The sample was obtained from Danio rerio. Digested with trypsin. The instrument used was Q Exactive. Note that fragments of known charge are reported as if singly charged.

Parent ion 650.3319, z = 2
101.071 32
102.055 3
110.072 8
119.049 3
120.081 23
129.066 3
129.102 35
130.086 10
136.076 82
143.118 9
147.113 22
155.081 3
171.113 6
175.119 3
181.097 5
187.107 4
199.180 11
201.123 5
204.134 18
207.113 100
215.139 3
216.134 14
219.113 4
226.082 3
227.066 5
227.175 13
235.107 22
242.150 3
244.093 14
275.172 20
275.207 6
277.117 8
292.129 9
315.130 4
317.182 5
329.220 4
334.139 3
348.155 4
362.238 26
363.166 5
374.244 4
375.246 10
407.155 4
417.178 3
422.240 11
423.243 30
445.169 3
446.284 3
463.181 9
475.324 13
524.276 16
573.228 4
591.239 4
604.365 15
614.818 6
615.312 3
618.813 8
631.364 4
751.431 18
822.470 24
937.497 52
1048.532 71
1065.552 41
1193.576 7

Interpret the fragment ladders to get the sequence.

A neutral mass of 1298.649 Da follows from the precursor at m/z 650.3319 with charge 2+.

y series (read from the C-terminus; start 19.018, water plus a proton):
y1 147.113: +128.095 = K
y2 275.207: +128.094 = K
y3 362.238: +87.031 = S
y4 475.324: +113.086 = L/I
y5 604.365: +129.041 = E
y6 751.431: +147.066 = F
y7 822.470: +71.039 = A
y8 937.497: +115.027 = D
y9 1065.552: +128.055 = Q
The whole peptide (MH+) lies 234.10 above the last y ion, matching a gap (could be A + Y, or F + S, or H + P, in either order)

b series, N-terminal residue first, counted from a proton (1.007):
b2 235.107: +234.100 = a gap (could be A + Y, or F + S, or H + P, in either order)
b3 363.166: +128.059 = Q

The steps fix [234.100]QDAFELSKK, where a mass stands for residues that they leave open. I and L are not distinguished.

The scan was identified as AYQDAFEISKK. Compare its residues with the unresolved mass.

Gap 234.100 -> AY (234.100)
Calculated mass 1298.651 Da; observed 1298.649 Da.

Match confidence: secure
Fragment ions: {"y1": 147.113, "y2": 275.207, "y3": 362.238, "y4": 475.324, "y5": 604.365, "y6": 751.431, "y7": 822.470, "y8": 937.497, "y9": 1065.552, "y10^2+": 614.818, "b2": 235.107, "b3": 363.166, "y1-18": 129.102, "y1-17": 130.086, "y9-17": 1048.532, "y9-18^2+": 524.276, "a2": 207.113, "internal IS": 201.123, "internal SK": 216.134, "internal AF": 219.113, "internal QD": 244.093, "internal FE": 277.117, "internal YQ": 292.129, "internal QDA": 315.130, "internal ISK": 329.220, "internal DAF": 334.139, "internal AFE": 348.155, "internal YQD": 407.155, "internal DAFE": 463.181, "imm(Q)": 101.071, "imm(E)": 102.055, "imm(F)": 120.081, "imm(Y)": 136.076}